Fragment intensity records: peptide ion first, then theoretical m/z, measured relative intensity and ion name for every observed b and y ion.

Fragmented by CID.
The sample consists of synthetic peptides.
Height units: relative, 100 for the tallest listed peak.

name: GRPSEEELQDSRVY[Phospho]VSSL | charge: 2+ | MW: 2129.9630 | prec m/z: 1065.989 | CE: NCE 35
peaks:
Mz 398.215 Int 2 b4; Mz 513.746 Int 7 b9(2+); Mz 527.257 Int 3 b5; Mz 614.776 Int 3 b11(2+); Mz 656.300 Int 8 b6; Mz 692.826 Int 20 b12(2+);
Mz 742.360 Int 8 b13(2+); Mz 747.332 Int 5 y6; Mz 785.342 Int 13 b7; Mz 802.864 Int 2 y13(2+); Mz 863.875 Int 36 b14(2+); Mz 867.385 Int 4 y14(2+);
Mz 898.427 Int 9 b8; Mz 903.434 Int 8 y7; Mz 910.901 Int 10 y15(2+); Mz 913.409 Int 19 b15(2+); Mz 956.925 Int 37 b16(2+); Mz 959.427 Int 5 y16(2+);
Mz 990.466 Int 73 y8; Mz 1000.441 Int 9 b17(2+); Mz 1026.485 Int 78 b9; Mz 1037.478 Int 6 y17(2+); Mz 1105.493 Int 6 y9; Mz 1141.512 Int 100 b10;
Mz 1228.544 Int 3 b11; Mz 1346.635 Int 7 y11; Mz 1384.645 Int 1 b12; Mz 1475.678 Int 2 y12; Mz 1604.720 Int 2 y13; Mz 1820.795 Int 3 y15;
Mz 1917.848 Int 12 y16

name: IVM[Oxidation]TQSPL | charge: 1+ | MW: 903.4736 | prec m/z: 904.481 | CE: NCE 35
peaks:
Mz 360.195 Int 5 b3; Mz 461.243 Int 4 b4; Mz 545.293 Int 4 y5; Mz 589.301 Int 24 b5; Mz 676.333 Int 100 b6; Mz 692.328 Int 8 y6

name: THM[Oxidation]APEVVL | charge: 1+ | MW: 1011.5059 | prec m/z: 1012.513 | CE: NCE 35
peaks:
Mz 386.149 Int 5 b3; Mz 457.186 Int 17 b4; Mz 556.334 Int 16 y5; Mz 627.371 Int 8 y6; Mz 683.282 Int 7 b6; Mz 774.407 Int 9 y7;
Mz 782.350 Int 42 b7; Mz 881.419 Int 100 b8; Mz 911.466 Int 2 y8

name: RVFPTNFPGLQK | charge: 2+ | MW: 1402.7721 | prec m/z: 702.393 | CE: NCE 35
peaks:
Mz 256.177 Int 2 b2; Mz 275.171 Int 5 y2; Mz 388.255 Int 4 y3; Mz 403.245 Int 20 b3; Mz 431.732 Int 5 b7(2+); Mz 445.277 Int 5 y4;
Mz 480.259 Int 2 b8(2+); Mz 500.298 Int 4 b4; Mz 501.274 Int 2 y9(2+); Mz 508.769 Int 3 b9(2+); Mz 542.330 Int 63 y5; Mz 565.311 Int 6 b10(2+);
Mz 601.346 Int 6 b5; Mz 624.343 Int 1 y11(2+); Mz 629.341 Int 5 b11(2+); Mz 689.398 Int 13 y6; Mz 715.389 Int 24 b6; Mz 803.441 Int 3 y7;
Mz 862.457 Int 100 b7; Mz 904.489 Int 2 y8; Mz 959.510 Int 4 b8; Mz 1001.541 Int 23 y9; Mz 1016.531 Int 22 b9; Mz 1129.615 Int 64 b10;
Mz 1148.610 Int 6 y10; Mz 1247.678 Int 5 y11; Mz 1257.674 Int 33 b11

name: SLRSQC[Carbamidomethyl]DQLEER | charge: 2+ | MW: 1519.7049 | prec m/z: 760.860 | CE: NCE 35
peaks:
Mz 304.162 Int 23 y2; Mz 357.224 Int 5 b3; Mz 433.204 Int 3 y3; Mz 444.257 Int 2 b4; Mz 544.761 Int 1 b9(2+); Mz 546.288 Int 4 y4;
Mz 572.315 Int 3 b5; Mz 609.283 Int 2 b10(2+); Mz 660.802 Int 3 y10(2+); Mz 674.347 Int 66 y5; Mz 717.344 Int 2 y11(2+); Mz 732.346 Int 4 b6;
Mz 789.374 Int 6 y6; Mz 847.373 Int 100 b7; Mz 949.404 Int 8 y7; Mz 975.431 Int 8 b8; Mz 1077.463 Int 3 y8; Mz 1088.515 Int 8 b9;
Mz 1164.495 Int 18 y9; Mz 1217.558 Int 40 b10; Mz 1346.600 Int 15 b11

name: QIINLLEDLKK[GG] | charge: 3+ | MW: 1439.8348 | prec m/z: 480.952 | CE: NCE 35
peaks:
Mz 195.129 Int 2 y2(2+); Mz 242.150 Int 4 b2; Mz 251.671 Int 7 y3(2+); Mz 261.156 Int 13 y1; Mz 309.184 Int 13 y4(2+); Mz 355.234 Int 1 b3;
Mz 373.706 Int 29 y5(2+); Mz 389.251 Int 16 y2; Mz 430.248 Int 55 y6(2+); Mz 469.277 Int 31 b4; Mz 486.790 Int 6 y7(2+); Mz 502.335 Int 14 y3;
Mz 543.811 Int 55 y8(2+); Mz 582.361 Int 46 b5; Mz 590.850 Int 2 b10(2+); Mz 600.353 Int 29 y9(2+); Mz 617.362 Int 50 y4; Mz 656.895 Int 2 y10(2+);
Mz 695.445 Int 9 b6; Mz 746.404 Int 100 y5; Mz 859.488 Int 4 y6; Mz 939.515 Int 3 b8; Mz 1052.599 Int 1 b9

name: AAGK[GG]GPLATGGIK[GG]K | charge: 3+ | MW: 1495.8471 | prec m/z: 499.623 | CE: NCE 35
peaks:
Mz 143.081 Int 3 b2; Mz 147.113 Int 2 y1; Mz 200.103 Int 3 b3; Mz 251.671 Int 2 y3(2+); Mz 280.182 Int 3 y4(2+); Mz 308.692 Int 8 y5(2+);
Mz 355.203 Int 13 b7(2+); Mz 359.216 Int 60 y6(2+); Mz 389.251 Int 21 y2; Mz 390.722 Int 19 b8(2+); Mz 394.735 Int 17 y7(2+); Mz 441.246 Int 25 b9(2+);
Mz 442.241 Int 46 b4; Mz 451.277 Int 2 y8(2+); Mz 469.756 Int 30 b10(2+); Mz 499.262 Int 1 b5; Mz 502.335 Int 2 y3; Mz 528.314 Int 43 y10(2+);
Mz 554.809 Int 6 b12(2+); Mz 559.356 Int 56 y4; Mz 596.315 Int 3 b6; Mz 616.378 Int 100 y5; Mz 649.383 Int 10 y11(2+); Mz 675.878 Int 33 b13(2+);
Mz 677.894 Int 80 y12(2+); Mz 709.399 Int 30 b7; Mz 713.412 Int 9 y13(2+); Mz 717.425 Int 41 y6; Mz 780.436 Int 32 b8; Mz 788.462 Int 11 y7;
Mz 881.484 Int 3 b9

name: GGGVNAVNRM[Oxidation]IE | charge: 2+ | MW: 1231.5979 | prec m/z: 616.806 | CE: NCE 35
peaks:
Mz 261.145 Int 6 y2; Mz 271.140 Int 1 b4; Mz 385.183 Int 20 b5; Mz 389.200 Int 1 y6(2+); Mz 408.180 Int 4 y3; Mz 413.220 Int 4 b9(2+);
Mz 424.718 Int 2 y7(2+); Mz 456.220 Int 12 b6; Mz 486.738 Int 17 b10(2+); Mz 531.274 Int 6 y9(2+); Mz 543.280 Int 100 b11(2+); Mz 555.289 Int 20 b7;
Mz 559.785 Int 8 y10(2+); Mz 564.281 Int 15 y4; Mz 588.296 Int 5 y11(2+); Mz 669.331 Int 2 b8; Mz 678.324 Int 51 y5; Mz 777.392 Int 36 y6;
Mz 825.433 Int 8 b9; Mz 848.429 Int 84 y7; Mz 972.468 Int 16 b10; Mz 1085.552 Int 3 b11